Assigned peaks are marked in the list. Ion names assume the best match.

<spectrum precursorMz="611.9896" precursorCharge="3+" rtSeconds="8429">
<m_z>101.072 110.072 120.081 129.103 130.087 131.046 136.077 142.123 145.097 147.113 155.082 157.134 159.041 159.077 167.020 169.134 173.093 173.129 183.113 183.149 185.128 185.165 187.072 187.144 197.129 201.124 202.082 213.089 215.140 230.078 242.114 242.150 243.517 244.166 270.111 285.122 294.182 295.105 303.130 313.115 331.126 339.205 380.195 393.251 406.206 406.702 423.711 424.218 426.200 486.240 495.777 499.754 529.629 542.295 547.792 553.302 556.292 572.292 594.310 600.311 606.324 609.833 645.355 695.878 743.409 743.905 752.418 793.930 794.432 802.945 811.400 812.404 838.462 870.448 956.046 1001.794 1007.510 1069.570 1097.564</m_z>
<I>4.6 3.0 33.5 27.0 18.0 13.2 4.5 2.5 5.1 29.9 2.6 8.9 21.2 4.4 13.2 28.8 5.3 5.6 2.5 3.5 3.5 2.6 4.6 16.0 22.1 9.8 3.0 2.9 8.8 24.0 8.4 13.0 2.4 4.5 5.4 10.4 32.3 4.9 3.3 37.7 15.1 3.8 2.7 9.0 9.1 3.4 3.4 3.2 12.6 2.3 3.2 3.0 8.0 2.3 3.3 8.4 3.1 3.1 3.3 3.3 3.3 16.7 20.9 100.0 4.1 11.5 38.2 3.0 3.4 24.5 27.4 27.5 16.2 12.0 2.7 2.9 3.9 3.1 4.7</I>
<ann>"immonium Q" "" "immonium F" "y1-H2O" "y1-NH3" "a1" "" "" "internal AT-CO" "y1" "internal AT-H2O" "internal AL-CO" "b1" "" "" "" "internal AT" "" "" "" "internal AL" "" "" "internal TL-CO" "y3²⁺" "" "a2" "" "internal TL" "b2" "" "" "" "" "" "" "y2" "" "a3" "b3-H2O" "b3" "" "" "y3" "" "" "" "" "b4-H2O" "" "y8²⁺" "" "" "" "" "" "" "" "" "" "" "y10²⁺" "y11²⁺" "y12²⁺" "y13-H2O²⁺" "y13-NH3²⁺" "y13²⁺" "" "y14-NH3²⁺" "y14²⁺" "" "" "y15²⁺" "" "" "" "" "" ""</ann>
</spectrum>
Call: (carb)-DATLTALDRGQQQVFK [0.99]
PTMs: carbamylation on the N-terminus
Error: +4.8 ppm
Matched intensity: 67%
Bonds covered: 10 of 15

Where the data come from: The specimen is from Homo sapiens. Recorded for this sample: method: Q Exactive, LC-MS/MS. Digestion was done with trypsin. Fragmented using HCD.